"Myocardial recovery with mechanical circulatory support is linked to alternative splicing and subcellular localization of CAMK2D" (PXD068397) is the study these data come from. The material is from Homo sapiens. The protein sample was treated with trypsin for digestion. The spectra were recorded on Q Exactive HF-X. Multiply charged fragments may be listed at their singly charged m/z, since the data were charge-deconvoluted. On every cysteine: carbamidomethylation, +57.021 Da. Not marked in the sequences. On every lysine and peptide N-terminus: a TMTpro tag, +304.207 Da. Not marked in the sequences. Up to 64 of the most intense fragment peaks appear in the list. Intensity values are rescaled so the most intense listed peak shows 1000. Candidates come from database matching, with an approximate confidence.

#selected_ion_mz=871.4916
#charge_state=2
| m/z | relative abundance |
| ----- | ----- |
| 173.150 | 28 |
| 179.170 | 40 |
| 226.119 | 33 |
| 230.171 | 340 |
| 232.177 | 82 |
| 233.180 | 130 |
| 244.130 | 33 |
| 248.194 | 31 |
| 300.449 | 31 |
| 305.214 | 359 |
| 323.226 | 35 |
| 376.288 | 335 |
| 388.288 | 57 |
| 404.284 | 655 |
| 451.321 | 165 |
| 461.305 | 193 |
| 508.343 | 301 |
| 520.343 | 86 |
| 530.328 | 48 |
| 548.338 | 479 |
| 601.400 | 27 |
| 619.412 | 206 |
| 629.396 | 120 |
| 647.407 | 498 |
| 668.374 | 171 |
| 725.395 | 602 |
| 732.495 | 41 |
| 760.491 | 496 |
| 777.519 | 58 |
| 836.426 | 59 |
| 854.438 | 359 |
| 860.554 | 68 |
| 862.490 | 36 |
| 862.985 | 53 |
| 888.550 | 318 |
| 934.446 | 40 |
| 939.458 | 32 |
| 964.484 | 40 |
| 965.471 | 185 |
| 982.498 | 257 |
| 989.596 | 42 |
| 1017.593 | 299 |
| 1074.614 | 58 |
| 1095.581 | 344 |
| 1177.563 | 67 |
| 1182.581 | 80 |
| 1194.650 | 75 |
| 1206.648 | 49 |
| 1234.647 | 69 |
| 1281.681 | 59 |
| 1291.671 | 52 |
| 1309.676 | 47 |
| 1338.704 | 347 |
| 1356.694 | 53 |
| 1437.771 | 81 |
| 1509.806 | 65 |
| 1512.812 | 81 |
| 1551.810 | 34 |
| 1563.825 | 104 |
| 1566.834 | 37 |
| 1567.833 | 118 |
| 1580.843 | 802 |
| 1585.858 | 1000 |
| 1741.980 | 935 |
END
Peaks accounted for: 226.119 internal GSV-H2O, 244.130 internal GSV, 305.214 cleaved tag, 376.288 a1, 404.284 b1, 451.321 y1, 461.305 b2, 508.343 y2, 520.343 a3, 530.328 b3-H2O, 548.338 b3, 619.412 a4, 629.396 b4-H2O, 647.407 b4, 668.374 y3, 725.395 y4, 732.495 a5, 760.491 b5, 836.426 y5-H2O, 854.438 y5, 860.554 a6, 862.490 precursor-H2O++, 862.985 precursor-NH3++, 888.550 b6, 964.484 y6-H2O, 965.471 y6-NH3, 982.498 y6, 989.596 a7, 1017.593 b7, 1074.614 b8, 1095.581 y7, 1194.650 y8, 1206.648 a9, 1234.647 b9, 1281.681 y9, 1291.671 b10, 1338.704 y10, 1741.980 precursor
Ranking:
* VGSVLQEGCGK, confident
Molecular formula: C62[13C]14H130N16[15N]4O23S
Monoisotopic mass: 1740.9690 Da
Protein: Succinate dehydrogenase [ubiquinone] flavoprotein subunit, mitochondrial (SDHA, P31040)
Protein's organism: Homo sapiens
Observed mass: 1740.969 Da
Stretches of unproven order: none